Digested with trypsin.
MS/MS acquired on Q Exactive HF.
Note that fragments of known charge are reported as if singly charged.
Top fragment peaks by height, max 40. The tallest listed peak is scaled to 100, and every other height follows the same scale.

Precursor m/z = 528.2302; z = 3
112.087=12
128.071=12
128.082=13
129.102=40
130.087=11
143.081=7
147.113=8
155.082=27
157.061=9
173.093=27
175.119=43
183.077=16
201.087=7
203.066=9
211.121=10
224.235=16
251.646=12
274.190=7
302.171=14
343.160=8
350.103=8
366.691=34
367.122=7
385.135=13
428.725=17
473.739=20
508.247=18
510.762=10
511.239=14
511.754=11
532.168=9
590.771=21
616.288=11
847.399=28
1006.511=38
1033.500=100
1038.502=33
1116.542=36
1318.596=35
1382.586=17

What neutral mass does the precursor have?
1581.669 Da. Working: subtract the proton mass 1.00728 from the m/z, then multiply by 3.

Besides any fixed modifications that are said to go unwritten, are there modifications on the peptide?
Yes, the peptide is modified: oxidation on M5.

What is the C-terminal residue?
Arginine [R].

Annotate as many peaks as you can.
y1 at 175.12, y5 2+ at 251.65, y6 2+ at 302.17, y7 2+ at 366.69, y8 at 847.40, y9 2+ at 473.74, y10 at 1033.50, y11 2+ at 590.77, y13 at 1382.59, b2 at 201.09, y10-H2O 2+ at 508.25, y11-CH4SO at 1116.54, y13-CH4SO at 1318.60, b2-H2O at 183.08, b4-H2O at 385.14, b5-H2O at 532.17, a2 at 173.09, internal SD at 203.07, internal SDM(ox) at 350.10, imm R-NH3 at 112.09

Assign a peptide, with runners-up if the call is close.
EASDM(ox)SVDETGGGRR
Estimated confidence: 99%